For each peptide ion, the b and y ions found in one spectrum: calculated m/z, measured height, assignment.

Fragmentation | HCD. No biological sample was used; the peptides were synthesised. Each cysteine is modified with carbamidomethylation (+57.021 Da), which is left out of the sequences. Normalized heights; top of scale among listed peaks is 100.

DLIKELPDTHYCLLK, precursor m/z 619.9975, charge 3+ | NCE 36
(147.113,77) (y1); (229.118,100) (b2); (260.197,36) (y2); (342.202,19) (b3); (373.281,13) (y3); (417.221,40) (y6^2)
(467.744,43) (y7^2); (470.297,9) (b4); (525.258,8) (y8^2); (533.312,36) (y4); (573.784,83) (y9^2); (581.809,25) (b10^2)
(599.340,47) (b5); (630.326,17) (y10^2); (663.340,17) (b11^2); (696.375,91) (y5); (712.424,38) (b6); (743.356,23) (b12^2)
(758.895,23) (y12^2); (833.434,25) (y6); (924.504,13) (b8); (934.482,30) (y7); (1025.551,15) (b9); (1049.508,17) (y8)
(1146.561,66) (y9); (1162.610,2) (b10); (1259.645,8) (y10); (1388.688,4) (y11)

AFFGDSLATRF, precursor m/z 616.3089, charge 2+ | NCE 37
(166.086,1) (y1); (219.113,30) (b2); (322.187,4) (y2); (366.181,1) (b3); (423.235,9) (y3); (494.272,29) (y4)
(607.356,17) (y5); (694.388,61) (y6); (809.415,24) (y7); (866.437,100) (y8); (1013.505,73) (y9); (1160.573,1) (y10)

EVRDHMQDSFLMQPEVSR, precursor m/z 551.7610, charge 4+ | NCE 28
(175.119,4) (y1); (262.151,4) (y2); (294.161,24) (y5^2); (361.219,11) (y3); (448.706,2) (b7^2); (490.262,8) (y4)
(497.224,1) (b12^3); (506.219,6) (b8^2); (549.735,24) (b9^2); (587.315,100) (y5); (615.275,9) (b15^3); (623.269,53) (b10^2)
(637.305,2) (b5); (679.812,58) (b11^2); (715.373,8) (y6); (745.332,8) (b12^2); (768.346,2) (b6); (809.361,2) (b13^2)
(846.414,4) (y7); (896.404,1) (b7); (1098.463,1) (b9); (1245.532,2) (b10)

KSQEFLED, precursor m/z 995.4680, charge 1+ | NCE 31
(216.134,14) (b2); (344.193,36) (b3); (473.235,71) (b4); (620.304,96) (b5); (733.388,100) (b6); (862.430,65) (b7)

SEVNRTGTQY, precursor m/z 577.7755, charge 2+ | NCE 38
(182.081,39) (y1); (217.082,100) (b2); (310.140,8) (y2); (316.150,5) (b3); (569.257,3) (y5); (586.294,22) (b5)
(687.342,9) (b6); (725.358,13) (y6); (744.363,16) (b7); (839.401,61) (y7); (845.411,28) (b8); (938.469,78) (y8)
(973.470,20) (b9); (1067.512,2) (y9)

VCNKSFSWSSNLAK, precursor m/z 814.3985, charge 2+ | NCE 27
(147.113,24) (y1); (218.150,22) (y2); (260.106,45) (b2); (331.234,8) (y3); (374.149,10) (b3); (445.277,7) (y4)
(502.244,14) (b4); (532.309,7) (y5); (589.276,24) (b5); (619.341,24) (y6); (627.828,9) (y11^2); (649.285,8) (b11^2)
(684.849,39) (y12^2); (705.827,13) (b12^2); (736.345,11) (b6); (764.864,48) (y13^2); (823.377,8) (b7); (892.452,39) (y8)
(1009.456,15) (b8); (1039.521,38) (y9); (1126.553,100) (y10); (1254.648,14) (y11); (1297.563,8) (b11); (1368.691,29) (y12)
(1410.647,9) (b12); (1481.684,7) (b13)

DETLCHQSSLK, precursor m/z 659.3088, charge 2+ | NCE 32
(147.113,48) (y1); (245.077,86) (b2); (260.197,18) (y2); (346.124,67) (b3); (347.229,15) (y3); (350.193,4) (y6^2)
(430.208,24) (y7^2); (434.261,31) (y4); (459.209,8) (b4); (486.750,24) (y8^2); (537.274,56) (y9^2); (562.320,32) (y5)
(601.795,14) (y10^2); (619.239,2) (b5); (699.378,64) (y6); (756.298,11) (b6); (859.409,100) (y7); (884.357,15) (b7)
(971.389,7) (b8); (972.493,37) (y8); (1058.421,12) (b9); (1073.541,31) (y9); (1171.505,5) (b10)